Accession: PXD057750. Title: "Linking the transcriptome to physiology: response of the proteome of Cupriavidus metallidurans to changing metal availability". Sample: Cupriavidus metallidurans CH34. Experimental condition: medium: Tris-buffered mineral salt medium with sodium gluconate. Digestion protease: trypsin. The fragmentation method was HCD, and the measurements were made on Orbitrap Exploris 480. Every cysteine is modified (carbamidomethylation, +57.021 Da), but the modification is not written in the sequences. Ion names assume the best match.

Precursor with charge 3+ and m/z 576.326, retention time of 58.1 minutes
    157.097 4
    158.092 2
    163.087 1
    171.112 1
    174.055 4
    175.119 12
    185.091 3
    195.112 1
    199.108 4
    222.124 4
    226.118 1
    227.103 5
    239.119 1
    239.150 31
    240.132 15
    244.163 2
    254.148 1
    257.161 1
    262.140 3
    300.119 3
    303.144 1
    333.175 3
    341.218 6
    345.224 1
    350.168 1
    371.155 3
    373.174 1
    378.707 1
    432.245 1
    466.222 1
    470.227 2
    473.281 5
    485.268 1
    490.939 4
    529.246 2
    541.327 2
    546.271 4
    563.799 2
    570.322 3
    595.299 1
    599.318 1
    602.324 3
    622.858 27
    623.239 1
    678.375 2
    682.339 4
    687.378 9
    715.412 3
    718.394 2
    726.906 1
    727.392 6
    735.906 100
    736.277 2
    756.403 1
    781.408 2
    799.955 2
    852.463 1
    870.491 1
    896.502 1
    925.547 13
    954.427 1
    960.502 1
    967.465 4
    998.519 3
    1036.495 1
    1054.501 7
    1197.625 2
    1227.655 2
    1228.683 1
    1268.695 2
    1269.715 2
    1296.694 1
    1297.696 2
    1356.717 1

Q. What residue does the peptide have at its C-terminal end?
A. It is arginine (R).

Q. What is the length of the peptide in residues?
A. Residues: 14.

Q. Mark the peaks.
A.
175.119 → y1 +R
345.224 → y3 +AV
473.281 → y4 +Q
602.324 → y5 +E
715.412 → y6 +L
925.547 → y8 +PL
541.327 → y9^2 +R
622.858 → y10^2 +Y
687.378 → y11^2 +E
735.906 → y12^2 +P
490.939 → y12^3
799.955 → y13^2 +K
257.161 → b2 +QK
727.392 → b12^2
158.092 → y1-NH3
1356.717 → y11-NH3
678.375 → y11-H2O^2
726.906 → y12-H2O^2
239.150 → b2-H2O
240.132 → b2-NH3
718.394 → b12-H2O^2
570.322 → prec-H2O^3
171.112 → internal AV
199.108 → internal PE-CO
227.103 → internal PE
546.271 → internal PEYR
756.403 → internal PEYRPL

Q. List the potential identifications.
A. QKPEYRPLLEQAVR
Estimated probability: 99%